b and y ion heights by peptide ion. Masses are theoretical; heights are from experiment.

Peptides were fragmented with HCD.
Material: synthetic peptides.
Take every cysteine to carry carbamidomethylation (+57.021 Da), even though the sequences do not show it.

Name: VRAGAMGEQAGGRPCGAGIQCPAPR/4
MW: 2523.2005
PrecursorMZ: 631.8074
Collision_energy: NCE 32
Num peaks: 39
172.108 1 y3(2+)
175.119 8 y1
220.634 12 y4(2+)
256.177 4 b2
272.172 11 y2
300.650 6 y5(2+)
343.209 6 y3
364.679 5 y6(2+)
386.692 17 b8(2+)
440.262 77 y4
450.721 8 b9(2+)
455.272 15 b5
486.240 10 b10(2+)
519.245 4 b16(3+)
586.313 41 b6
600.292 52 y5
621.312 6 b13(2+)
642.312 7 b20(3+)
643.334 37 b7
695.656 7 b21(3+)
714.331 5 y21(3+)
728.351 41 y6
748.864 11 y14(2+)
772.377 48 b8
777.375 100 y15(2+)
778.364 50 b16(2+)
812.893 98 y16(2+)
813.883 60 b17(2+)
841.435 3 y7
842.394 76 b18(2+)
876.923 30 y17(2+)
898.456 9 y8
898.936 29 b19(2+)
900.436 14 b9
941.444 4 y18(2+)
962.965 20 b20(2+)
971.473 3 b10
1026.515 3 y10
1042.980 3 b21(2+)

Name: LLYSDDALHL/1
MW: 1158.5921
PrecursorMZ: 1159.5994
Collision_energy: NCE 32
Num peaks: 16
227.175 9 b2
269.161 100 y2
382.245 18 y3
390.239 4 b3
453.282 12 y4
477.271 2 b4
568.309 12 y5
592.298 4 b5
683.336 6 y6
707.325 8 b6
770.368 9 y7
778.362 28 b7
891.446 9 b8
933.431 11 y8
1028.505 24 b9
1046.515 11 y9

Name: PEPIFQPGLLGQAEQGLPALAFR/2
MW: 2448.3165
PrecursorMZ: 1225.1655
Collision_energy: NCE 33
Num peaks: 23
175.119 13 y1
227.103 58 b2
322.187 10 y2
324.155 33 b3
393.224 15 y3
437.239 35 b4
506.309 4 y4
584.308 23 b5
674.398 60 y6
712.366 30 b6
787.482 4 y7
844.504 15 y8
869.486 23 y17(2+)
972.562 18 y9
1101.605 10 y10
1172.642 20 y11
1300.701 8 y12
1357.722 47 y13
1470.806 22 y14
1583.890 5 y15
1640.912 12 y16
1737.965 100 y17
1866.023 10 y18

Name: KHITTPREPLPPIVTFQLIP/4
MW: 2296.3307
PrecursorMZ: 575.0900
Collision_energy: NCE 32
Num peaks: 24
116.071 100 y1
229.155 4 y2
266.161 6 b2
379.245 4 b3
391.896 3 b10(3+)
424.247 10 b11(3+)
456.598 6 b12(3+)
494.293 2 b13(3+)
527.315 2 b14(3+)
530.799 3 b9(2+)
560.998 13 b15(3+)
581.341 2 b5
587.341 73 b10(2+)
610.021 2 b16(3+)
635.867 12 b11(2+)
684.393 9 b12(2+)
690.402 3 b18(3+)
740.935 45 b13(2+)
790.470 37 b14(2+)
840.993 31 b15(2+)
914.528 12 b16(2+)
978.557 25 b17(2+)
1035.099 6 b18(2+)
1173.674 3 b10

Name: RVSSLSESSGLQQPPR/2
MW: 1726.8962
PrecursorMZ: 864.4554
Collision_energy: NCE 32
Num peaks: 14
175.119 16 y1
272.172 12 y2
369.224 67 y3
625.342 10 y5
759.400 32 b7
969.511 55 y9
990.485 23 b10
1098.554 16 y10
1103.569 28 b11
1185.586 29 y11
1231.628 38 b12
1359.686 100 b13
1472.734 11 y14
1571.802 30 y15

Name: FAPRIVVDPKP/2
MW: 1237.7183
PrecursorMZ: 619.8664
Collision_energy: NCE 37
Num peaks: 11
116.071 15 y1
219.113 2 b2
244.166 7 y2
341.218 16 y3
472.267 4 b4
585.351 2 b5
684.419 5 b6
767.466 1 y7
783.488 7 b7
898.515 100 b8
1123.662 2 b10

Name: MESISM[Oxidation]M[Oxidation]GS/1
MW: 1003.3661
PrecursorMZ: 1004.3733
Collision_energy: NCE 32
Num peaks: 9
261.090 30 b2
310.107 100 y3
348.122 46 b3
457.142 61 y4
544.174 71 y5
548.238 6 b5
657.258 9 y6
695.274 7 b6
744.290 11 y7